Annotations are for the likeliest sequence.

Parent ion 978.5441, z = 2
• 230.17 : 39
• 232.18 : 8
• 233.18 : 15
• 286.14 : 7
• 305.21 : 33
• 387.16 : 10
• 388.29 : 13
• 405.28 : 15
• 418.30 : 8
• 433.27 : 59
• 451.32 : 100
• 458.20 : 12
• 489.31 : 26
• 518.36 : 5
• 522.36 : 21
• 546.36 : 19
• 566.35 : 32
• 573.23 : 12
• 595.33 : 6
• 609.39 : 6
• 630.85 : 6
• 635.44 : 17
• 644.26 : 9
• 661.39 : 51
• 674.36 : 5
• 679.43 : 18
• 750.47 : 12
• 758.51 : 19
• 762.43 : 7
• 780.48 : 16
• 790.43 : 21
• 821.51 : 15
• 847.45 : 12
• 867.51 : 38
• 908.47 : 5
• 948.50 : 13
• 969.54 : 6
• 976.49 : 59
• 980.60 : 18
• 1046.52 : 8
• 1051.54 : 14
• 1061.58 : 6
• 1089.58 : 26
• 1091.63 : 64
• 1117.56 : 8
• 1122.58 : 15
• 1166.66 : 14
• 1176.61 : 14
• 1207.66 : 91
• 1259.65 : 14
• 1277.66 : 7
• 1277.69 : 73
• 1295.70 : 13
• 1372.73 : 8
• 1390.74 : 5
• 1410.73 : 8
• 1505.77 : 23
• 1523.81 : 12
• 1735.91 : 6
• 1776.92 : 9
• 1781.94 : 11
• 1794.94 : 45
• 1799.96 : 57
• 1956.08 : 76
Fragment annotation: 451.32: y1 +K(+304.21); 566.35: y2 +D; 679.43: y3 +I; 780.48: y4 +T; 867.51: y5 +S; 980.60: y6 +I; 1166.66: y8 +GE; 1295.70: y9 +E; 1410.73: y10 +D; 1523.81: y11 +L; 433.27: b1 +(+304.21)-Q; 546.36: b2 +L; 661.39: b3 +D; 790.43: b4 +E; 847.45: b5 +G; 976.49: b6 +E; 1089.58: b7 +I; 1176.61: b8 +S; 1277.66: b9 +T; 1390.74: b10 +I; 1505.77: b11 +D; 1091.63: y7-H2O; 1277.69: y9-H2O; 1259.65: b9-H2O; 1372.73: b10-H2O; 405.28: a1; 518.36: a2; 762.43: a4; 948.50: a6; 1061.58: a7; 969.54: p-H2O^2+; 1956.08: p; 305.21: whole tag
Putative IDs: {"(+304.21)-QLDEGEISTIDK(+304.21)": "99%"}
Modifications: a TMTpro tag on the N-terminus and a TMTpro tag on K12
Monoisotopic mass: 1955.0708 Da
Precursor error: +1.4 ppm
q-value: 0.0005
Protein match: Prolyl 4-hydroxylase subunit alpha-1 (P4HA1, P13674)
Protein positions: 193-204
Observed mass: 1955.074 Da

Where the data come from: Sample organism: Homo sapiens. Protease used: trypsin. The mass spectrometer used for acquisition was Q Exactive HF-X. Fragment peaks have been charge-reduced to 1+ wherever their charge could be determined.